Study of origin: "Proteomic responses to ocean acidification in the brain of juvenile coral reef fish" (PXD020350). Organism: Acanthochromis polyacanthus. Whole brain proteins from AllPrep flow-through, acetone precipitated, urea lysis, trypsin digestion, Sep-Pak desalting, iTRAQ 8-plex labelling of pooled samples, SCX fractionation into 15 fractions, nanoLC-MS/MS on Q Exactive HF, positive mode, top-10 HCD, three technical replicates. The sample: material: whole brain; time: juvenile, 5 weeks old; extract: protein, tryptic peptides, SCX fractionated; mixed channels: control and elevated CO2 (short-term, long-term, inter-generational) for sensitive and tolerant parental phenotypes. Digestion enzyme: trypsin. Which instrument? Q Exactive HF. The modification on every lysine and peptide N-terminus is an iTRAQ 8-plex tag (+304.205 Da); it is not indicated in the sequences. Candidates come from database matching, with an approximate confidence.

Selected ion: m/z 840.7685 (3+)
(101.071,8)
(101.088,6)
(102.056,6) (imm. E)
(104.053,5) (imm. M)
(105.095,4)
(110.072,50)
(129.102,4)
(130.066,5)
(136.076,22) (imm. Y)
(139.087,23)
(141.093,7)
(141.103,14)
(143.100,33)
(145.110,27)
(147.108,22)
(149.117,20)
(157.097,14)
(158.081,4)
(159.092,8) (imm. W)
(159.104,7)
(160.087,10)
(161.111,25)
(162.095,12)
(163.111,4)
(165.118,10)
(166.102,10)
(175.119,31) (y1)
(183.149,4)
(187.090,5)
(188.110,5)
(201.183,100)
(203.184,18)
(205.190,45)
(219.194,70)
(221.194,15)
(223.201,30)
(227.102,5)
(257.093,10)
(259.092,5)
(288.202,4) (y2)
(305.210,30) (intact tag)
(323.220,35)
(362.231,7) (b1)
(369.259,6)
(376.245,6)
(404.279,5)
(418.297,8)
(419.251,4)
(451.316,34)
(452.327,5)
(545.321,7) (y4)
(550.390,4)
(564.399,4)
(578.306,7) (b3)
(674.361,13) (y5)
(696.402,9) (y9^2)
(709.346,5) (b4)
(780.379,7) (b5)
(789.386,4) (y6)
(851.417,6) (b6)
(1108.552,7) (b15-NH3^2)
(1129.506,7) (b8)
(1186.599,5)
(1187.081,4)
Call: GSEMAAYDAVKDEAWLR - almost certain
Elemental formula: C97[13C]14H174N28[15N]2O34S | Monoisotopic mass: 2519.2940 Da | Precursor error: -4.1 ppm | Observed mass: 2519.284 Da